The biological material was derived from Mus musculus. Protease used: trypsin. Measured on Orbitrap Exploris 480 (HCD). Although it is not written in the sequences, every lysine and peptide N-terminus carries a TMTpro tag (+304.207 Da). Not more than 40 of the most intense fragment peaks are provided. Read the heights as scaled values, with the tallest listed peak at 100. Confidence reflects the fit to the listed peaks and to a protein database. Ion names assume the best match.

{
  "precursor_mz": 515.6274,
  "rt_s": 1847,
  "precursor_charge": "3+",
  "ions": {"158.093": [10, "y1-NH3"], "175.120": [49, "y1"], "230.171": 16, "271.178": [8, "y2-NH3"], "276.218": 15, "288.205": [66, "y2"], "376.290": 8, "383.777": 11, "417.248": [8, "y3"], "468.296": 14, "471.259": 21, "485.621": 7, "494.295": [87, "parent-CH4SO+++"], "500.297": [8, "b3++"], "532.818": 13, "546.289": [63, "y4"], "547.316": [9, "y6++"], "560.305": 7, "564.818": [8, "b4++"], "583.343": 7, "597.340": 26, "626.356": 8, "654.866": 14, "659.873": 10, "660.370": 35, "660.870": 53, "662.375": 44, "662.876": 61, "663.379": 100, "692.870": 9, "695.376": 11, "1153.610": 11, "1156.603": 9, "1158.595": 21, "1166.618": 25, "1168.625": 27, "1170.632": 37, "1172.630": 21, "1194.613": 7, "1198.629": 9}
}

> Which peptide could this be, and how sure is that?
M[+15.9949]KDEELR (0.99)

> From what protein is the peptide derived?
Septin-5 (Septin5, Q9Z2Q6), residues 347 to 353.

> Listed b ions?
b3 and b4.